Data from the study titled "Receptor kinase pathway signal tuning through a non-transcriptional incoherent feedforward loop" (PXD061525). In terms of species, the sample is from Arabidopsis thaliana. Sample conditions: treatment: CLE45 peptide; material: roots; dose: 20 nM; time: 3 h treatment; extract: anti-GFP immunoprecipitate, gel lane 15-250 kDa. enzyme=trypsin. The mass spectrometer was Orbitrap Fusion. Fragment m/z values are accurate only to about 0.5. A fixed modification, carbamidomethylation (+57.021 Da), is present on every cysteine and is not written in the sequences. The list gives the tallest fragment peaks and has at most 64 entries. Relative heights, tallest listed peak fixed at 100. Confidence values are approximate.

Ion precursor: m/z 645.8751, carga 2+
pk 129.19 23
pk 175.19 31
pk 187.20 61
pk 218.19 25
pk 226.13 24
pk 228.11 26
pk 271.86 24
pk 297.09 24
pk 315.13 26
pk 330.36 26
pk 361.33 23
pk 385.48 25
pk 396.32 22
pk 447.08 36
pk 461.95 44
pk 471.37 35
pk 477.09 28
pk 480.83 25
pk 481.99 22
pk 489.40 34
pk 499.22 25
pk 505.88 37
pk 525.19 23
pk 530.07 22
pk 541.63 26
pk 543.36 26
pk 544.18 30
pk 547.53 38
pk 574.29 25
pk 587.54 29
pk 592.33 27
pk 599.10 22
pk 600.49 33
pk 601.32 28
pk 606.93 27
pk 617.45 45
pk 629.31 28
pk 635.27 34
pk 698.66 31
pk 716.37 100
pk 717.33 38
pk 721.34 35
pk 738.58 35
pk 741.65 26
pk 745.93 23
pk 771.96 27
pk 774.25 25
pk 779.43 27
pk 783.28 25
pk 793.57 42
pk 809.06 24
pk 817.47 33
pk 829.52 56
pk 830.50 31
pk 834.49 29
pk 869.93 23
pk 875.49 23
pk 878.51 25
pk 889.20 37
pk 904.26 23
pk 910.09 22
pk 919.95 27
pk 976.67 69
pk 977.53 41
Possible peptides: {"VSQFLVQTGIAK": "99%"}
Mods: none; Formula: C59H99N15O17; Source protein: AT5g54940/MBG8_21 (MBG8.21, Q9FFT6); Taxon: Arabidopsis thaliana
Assigned peaks:
mz,ion
218.19,y_2
489.40,y_5
617.45,y_6
716.37,y_7
829.52,y_8
976.67,y_9
187.20,b_2
315.13,b_3
129.19,y_1-H2O
717.33,y_7 isotope
830.50,y_8 isotope
977.53,y_9 isotope